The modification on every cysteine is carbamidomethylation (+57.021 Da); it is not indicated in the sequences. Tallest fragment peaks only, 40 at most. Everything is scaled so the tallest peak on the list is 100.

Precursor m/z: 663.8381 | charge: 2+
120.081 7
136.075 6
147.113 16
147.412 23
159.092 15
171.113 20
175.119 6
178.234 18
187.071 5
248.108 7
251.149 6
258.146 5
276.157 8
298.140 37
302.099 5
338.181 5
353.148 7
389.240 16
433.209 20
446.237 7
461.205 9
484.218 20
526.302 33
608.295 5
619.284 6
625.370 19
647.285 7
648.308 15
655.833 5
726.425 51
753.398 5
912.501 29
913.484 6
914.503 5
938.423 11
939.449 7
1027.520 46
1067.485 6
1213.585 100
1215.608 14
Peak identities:
* 147.113 = y1
* 159.092 = imm. W
* 171.113 = b2
* 187.071 = GE internal
* 251.149 = HL internal
* 258.146 = y2-H2O
* 276.157 = y2
* 302.099 = GED internal
* 338.181 = TVH internal
* 389.240 = y3
* 526.302 = y4
* 625.370 = y5
* 726.425 = y6
* 912.501 = y7
* 938.423 = b8
* 1027.520 = y8
* 1213.585 = y10
Best candidate: IGEDWTVHLEK
Reliability: 99%
Calculated monoisotopic mass: 1325.6616 Da
Mass error: +0.1 ppm
Matched intensity: 61%
Bond coverage: 10 of 10

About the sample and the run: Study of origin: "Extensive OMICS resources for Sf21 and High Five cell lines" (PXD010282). Species listed for the study: Spodoptera frugiperda and Trichoplusia ni. Recorded for this sample: strain: High Five; material: cells; extract: tryptic peptides, high pH reversed-phase prefractionated; method: MaxQuant Andromeda peak list, HCD FTMS. The proteins underwent trypsin digestion. Charge deconvolution was applied to those fragments whose charge was readable.